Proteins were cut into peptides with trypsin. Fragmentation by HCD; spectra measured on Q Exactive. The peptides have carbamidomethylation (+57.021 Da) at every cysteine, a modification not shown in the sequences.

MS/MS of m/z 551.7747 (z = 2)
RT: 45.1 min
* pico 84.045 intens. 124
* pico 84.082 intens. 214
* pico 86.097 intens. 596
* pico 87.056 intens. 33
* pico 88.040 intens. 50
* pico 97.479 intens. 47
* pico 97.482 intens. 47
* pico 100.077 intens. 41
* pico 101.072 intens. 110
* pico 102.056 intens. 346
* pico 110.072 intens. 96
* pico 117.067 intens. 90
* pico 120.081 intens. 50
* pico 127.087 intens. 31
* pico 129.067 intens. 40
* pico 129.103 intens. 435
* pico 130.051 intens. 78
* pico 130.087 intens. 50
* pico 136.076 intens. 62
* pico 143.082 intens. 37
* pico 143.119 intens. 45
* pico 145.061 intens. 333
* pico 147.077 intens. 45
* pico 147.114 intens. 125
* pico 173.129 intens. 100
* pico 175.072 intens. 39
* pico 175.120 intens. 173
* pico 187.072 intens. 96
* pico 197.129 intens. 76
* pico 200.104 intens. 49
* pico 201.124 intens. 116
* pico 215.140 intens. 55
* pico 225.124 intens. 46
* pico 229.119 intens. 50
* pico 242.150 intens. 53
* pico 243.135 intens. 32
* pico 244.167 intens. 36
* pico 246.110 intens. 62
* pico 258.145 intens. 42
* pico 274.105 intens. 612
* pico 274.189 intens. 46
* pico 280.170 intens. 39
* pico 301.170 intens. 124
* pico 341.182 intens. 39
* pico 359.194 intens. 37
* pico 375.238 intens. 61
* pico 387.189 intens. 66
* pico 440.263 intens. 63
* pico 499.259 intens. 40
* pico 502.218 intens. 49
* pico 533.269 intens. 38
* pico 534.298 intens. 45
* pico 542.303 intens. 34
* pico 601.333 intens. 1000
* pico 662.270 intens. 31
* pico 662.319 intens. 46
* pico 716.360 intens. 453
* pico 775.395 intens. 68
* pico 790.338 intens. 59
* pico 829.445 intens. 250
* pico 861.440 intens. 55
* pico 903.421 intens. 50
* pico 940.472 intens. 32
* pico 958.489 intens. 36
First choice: SGEIDPETVR
Posterior probability: 99%
Calculated monoisotopic mass: 1101.5302 Da | Mass error: +4.2 ppm | Backbone bonds with an ion: 7 of 9 | Precursor neutral mass: 1101.535 Da | Cleavage: one end was not made by the enzyme
Annotation:
* pico 84.045 intens. 124 (Imm-E-H2O)
* pico 84.082 intens. 214 (n/a)
* pico 86.097 intens. 596 (Imm-L/I)
* pico 87.056 intens. 33 (n/a)
* pico 88.040 intens. 50 (Imm-D)
* pico 97.479 intens. 47 (n/a)
* pico 97.482 intens. 47 (n/a)
* pico 100.077 intens. 41 (n/a)
* pico 101.072 intens. 110 (n/a)
* pico 102.056 intens. 346 (Imm-E)
* pico 110.072 intens. 96 (n/a)
* pico 117.067 intens. 90 (a2)
* pico 120.081 intens. 50 (n/a)
* pico 127.087 intens. 31 (n/a)
* pico 129.067 intens. 40 (n/a)
* pico 129.103 intens. 435 (n/a)
* pico 130.051 intens. 78 (n/a)
* pico 130.087 intens. 50 (n/a)
* pico 136.076 intens. 62 (n/a)
* pico 143.082 intens. 37 (n/a)
* pico 143.119 intens. 45 (n/a)
* pico 145.061 intens. 333 (b2)
* pico 147.077 intens. 45 (n/a)
* pico 147.114 intens. 125 (n/a)
* pico 173.129 intens. 100 (int. TV-CO)
* pico 175.072 intens. 39 (n/a)
* pico 175.120 intens. 173 (y1)
* pico 187.072 intens. 96 (int. GE)
* pico 197.129 intens. 76 (n/a)
* pico 200.104 intens. 49 (n/a)
* pico 201.124 intens. 116 (int. TV)
* pico 215.140 intens. 55 (int. EI-CO)
* pico 225.124 intens. 46 (int. EI-H2O)
* pico 229.119 intens. 50 (int. ID)
* pico 242.150 intens. 53 (n/a)
* pico 243.135 intens. 32 (int. EI)
* pico 244.167 intens. 36 (n/a)
* pico 246.110 intens. 62 (a3)
* pico 258.145 intens. 42 (n/a)
* pico 274.105 intens. 612 (b3)
* pico 274.189 intens. 46 (y2)
* pico 280.170 intens. 39 (n/a)
* pico 301.170 intens. 124 (y5^2+)
* pico 341.182 intens. 39 (n/a)
* pico 359.194 intens. 37 (a4)
* pico 375.238 intens. 61 (y3)
* pico 387.189 intens. 66 (b4)
* pico 440.263 intens. 63 (n/a)
* pico 499.259 intens. 40 (n/a)
* pico 502.218 intens. 49 (b5)
* pico 533.269 intens. 38 (n/a)
* pico 534.298 intens. 45 (n/a)
* pico 542.303 intens. 34 (n/a)
* pico 601.333 intens. 1000 (y5)
* pico 662.270 intens. 31 (n/a)
* pico 662.319 intens. 46 (n/a)
* pico 716.360 intens. 453 (y6)
* pico 775.395 intens. 68 (n/a)
* pico 790.338 intens. 59 (n/a)
* pico 829.445 intens. 250 (y7)
* pico 861.440 intens. 55 (n/a)
* pico 903.421 intens. 50 (n/a)
* pico 940.472 intens. 32 (y8-H2O)
* pico 958.489 intens. 36 (y8)